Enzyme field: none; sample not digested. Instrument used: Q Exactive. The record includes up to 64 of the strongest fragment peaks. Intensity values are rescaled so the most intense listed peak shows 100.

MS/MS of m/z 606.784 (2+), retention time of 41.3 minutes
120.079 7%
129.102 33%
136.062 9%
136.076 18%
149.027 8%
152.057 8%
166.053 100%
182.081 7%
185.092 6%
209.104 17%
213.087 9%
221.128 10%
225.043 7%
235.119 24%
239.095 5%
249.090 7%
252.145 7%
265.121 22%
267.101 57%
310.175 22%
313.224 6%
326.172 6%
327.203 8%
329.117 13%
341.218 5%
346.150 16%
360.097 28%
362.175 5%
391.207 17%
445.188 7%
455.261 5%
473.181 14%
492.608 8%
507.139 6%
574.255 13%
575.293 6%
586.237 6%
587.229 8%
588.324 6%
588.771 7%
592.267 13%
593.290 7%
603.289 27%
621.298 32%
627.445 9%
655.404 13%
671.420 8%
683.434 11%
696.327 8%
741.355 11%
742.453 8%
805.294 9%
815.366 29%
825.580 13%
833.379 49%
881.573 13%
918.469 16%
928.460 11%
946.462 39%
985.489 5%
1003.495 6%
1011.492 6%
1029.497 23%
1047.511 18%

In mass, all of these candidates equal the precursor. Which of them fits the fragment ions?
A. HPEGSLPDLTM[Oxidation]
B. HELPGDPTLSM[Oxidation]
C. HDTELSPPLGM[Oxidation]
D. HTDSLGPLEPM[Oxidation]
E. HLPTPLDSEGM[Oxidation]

A, i.e. HPEGSLPDLTM[Oxidation]. Matching b and y ions: 8 for A, 4 for B, 2 for C, 2 for D and 2 for E.

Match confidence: firm, 99%
Peak annotations:
ion	m/z
y(1)	166.053
PD-28 internal	185.092
PD internal	213.087
b(2)	235.119
y(2)-18	249.090
y(2)	267.101
LPD internal	326.172
b(3)-18	346.150
y(3)-18	362.175
y(5)-18	574.255
y(5)	592.267
b(6)-18	603.289
b(6)	621.298
b(8)-18	815.366
b(8)	833.379
a(9)	918.469
b(9)-18	928.460
b(9)	946.462
b(10)-18	1029.497
b(10)	1047.511